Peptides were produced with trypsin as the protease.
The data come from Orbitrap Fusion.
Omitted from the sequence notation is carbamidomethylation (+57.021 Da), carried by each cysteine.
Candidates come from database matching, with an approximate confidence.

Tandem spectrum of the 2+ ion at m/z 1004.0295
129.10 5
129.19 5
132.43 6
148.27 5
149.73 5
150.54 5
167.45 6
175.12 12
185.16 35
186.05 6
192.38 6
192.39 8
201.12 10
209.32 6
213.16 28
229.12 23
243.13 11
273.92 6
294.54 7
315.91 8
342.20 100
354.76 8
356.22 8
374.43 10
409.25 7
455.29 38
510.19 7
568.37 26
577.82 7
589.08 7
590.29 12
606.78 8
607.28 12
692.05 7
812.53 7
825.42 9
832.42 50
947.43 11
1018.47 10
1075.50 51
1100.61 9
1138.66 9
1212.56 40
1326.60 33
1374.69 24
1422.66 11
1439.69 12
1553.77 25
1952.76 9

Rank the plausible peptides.
IVEILLNHGADIEAQSER (secure)

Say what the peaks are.
175.12 → y1+
185.16 → a2+
201.12 → VE-CO internal
213.16 → b2+
229.12 → VE internal
243.13 → EI internal
342.20 → b3+
356.22 → EIL internal
455.29 → b4+
568.37 → b5+
590.29 → y5+
606.78 → y11++
832.42 → y7+
947.43 → y8+
1018.47 → y9+
1075.50 → y10+
1212.56 → y11+
1326.60 → y12+
1422.66 → y13-NH3+
1439.69 → y13+

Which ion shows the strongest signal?
The peak at m/z 342.20 is assigned to b3+, which represents the first 3 residues (IVE), charge 1+.

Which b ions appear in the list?
b2, b3, b4 and b5.

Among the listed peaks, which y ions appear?
y1, y5, y7, y8, y9, y10, y11, y12 and y13.